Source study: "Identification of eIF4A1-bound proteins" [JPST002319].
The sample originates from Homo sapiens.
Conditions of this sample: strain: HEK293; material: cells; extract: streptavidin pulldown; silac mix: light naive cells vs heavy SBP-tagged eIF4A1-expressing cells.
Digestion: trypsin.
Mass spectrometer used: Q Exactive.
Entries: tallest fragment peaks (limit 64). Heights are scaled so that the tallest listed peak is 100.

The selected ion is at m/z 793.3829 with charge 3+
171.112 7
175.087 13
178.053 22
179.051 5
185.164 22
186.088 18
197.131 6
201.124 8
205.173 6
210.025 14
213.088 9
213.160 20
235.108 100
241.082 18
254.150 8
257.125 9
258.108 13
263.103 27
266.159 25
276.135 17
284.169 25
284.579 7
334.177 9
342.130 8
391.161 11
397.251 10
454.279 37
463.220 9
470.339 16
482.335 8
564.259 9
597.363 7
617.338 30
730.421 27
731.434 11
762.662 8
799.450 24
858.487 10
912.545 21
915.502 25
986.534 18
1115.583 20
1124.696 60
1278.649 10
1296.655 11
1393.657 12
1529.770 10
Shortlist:
#1 DFQEETVK[+8.0142]DYEAGQLYGLEK[+8.0142] | firm
Monoisotopic mass: 2377.1296 Da; Matched intensity: 59%; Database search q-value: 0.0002; Organism: Homo sapiens; Precursor neutral mass: 2377.127 Da; Stretches of unproven order: D1-F2, E4-V7, E19-K20
Interpreted peaks:
mz,ion
284.169,y2
397.251,y3
454.279,y4
617.338,y5
730.421,y6
858.487,y7
915.502,y8
986.534,y9
1115.583,y10
1278.649,y11
1393.657,y12
1529.770,y13
263.103,b2
391.161,b3
266.159,y2-18
235.108,a2
171.112,int. GL
186.088,int. GQ
201.124,int. TV
257.125,int. AGQ
258.108,int. QE
276.135,int. FQ
334.177,int. LYG
463.220,int. YGLE